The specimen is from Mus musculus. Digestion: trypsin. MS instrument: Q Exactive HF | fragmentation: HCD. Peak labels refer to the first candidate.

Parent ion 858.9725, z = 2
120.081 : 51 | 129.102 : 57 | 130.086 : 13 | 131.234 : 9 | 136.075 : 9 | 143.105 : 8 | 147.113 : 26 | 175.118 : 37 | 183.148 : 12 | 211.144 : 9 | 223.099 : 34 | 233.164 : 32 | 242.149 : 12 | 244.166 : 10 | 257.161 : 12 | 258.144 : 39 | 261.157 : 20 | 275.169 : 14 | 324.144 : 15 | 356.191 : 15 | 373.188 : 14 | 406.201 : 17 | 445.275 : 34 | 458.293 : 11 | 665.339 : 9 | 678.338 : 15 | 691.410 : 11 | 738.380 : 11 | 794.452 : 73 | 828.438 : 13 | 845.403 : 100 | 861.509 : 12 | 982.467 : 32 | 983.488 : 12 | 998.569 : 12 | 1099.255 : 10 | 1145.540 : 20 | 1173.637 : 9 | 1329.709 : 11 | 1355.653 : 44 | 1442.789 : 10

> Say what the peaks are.
m/z 147.113: y1 +K
m/z 275.169: y2 +Q
m/z 445.275: y4 +GL
m/z 691.410: y6 +FV
m/z 861.509: y8 +GI
m/z 998.569: y9 +H
m/z 738.380: y13^2
m/z 1329.709: b12
m/z 665.339: b12^2
m/z 1442.789: b13 +L
m/z 129.102: y1-H2O
m/z 130.086: y1-NH3
m/z 257.161: y2-H2O
m/z 258.144: y2-NH3
m/z 120.081: imm(F)

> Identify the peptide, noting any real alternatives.
KLFNESHGIFVGLQK
Probability: 0.99
Likely also present: FLTPIYHPNIDSSGR, 2+, precursor 858.93. Ions: y1 175.118, b2 261.157, y4 406.201, y8 845.403, y9 982.467, y12 1355.653